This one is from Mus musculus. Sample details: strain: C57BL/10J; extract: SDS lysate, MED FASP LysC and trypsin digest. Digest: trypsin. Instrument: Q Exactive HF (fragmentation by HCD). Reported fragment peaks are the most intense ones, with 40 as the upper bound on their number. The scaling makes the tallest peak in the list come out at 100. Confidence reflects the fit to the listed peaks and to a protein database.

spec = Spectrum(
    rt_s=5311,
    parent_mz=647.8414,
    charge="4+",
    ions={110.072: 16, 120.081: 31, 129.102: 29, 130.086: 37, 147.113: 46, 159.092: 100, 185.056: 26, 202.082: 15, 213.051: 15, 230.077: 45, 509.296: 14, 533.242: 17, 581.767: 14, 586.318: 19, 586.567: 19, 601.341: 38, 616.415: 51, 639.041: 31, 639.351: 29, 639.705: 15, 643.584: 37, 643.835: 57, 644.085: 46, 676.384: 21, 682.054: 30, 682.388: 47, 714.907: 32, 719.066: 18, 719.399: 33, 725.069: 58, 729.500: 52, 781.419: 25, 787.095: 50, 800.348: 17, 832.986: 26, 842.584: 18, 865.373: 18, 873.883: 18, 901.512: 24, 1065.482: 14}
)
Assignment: DNWEELHNRYQGGFLISRLIK
Certainty: very strong, 99%
Modifications: none | Elemental formula: C117H178N34O33 | Precursor error: +2.7 ppm | Intensity explained: 76% | Cleavages seen: 11 of 20 | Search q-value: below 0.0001 | From protein: Puromycin-sensitive aminopeptidase (Npepps, Q11011) | Location: 834-854 | Species: Mus musculus | Observed mass: 2587.336 Da | Order not fixed by the main ion series: D1-N2, N8-G13, S17-I20
Identified fragments: imm(H) at 110.072, imm(F) at 120.081, y1-H2O+ at 129.102, y1-NH3+ at 130.086, y1+ at 147.113, imm(W) at 159.092, a2+ at 202.082, b2-NH3+ at 213.051, b2+ at 230.077, y15+++ at 601.341, y5+ at 616.415, y16+++ at 639.041, prec-NH3++++ at 643.584, prec-NH3++++ iso1 at 643.835, prec-NH3++++ iso2 at 644.085, y17+++ at 682.054, y17+++ iso1 at 682.388, y18+++ at 725.069, y6+ at 729.500, y19+++ at 787.095, b13++ at 800.348, y14++ at 832.986, y7+ at 842.584, b14-NH3++ at 865.373, b14++ at 873.883, y15++ at 901.512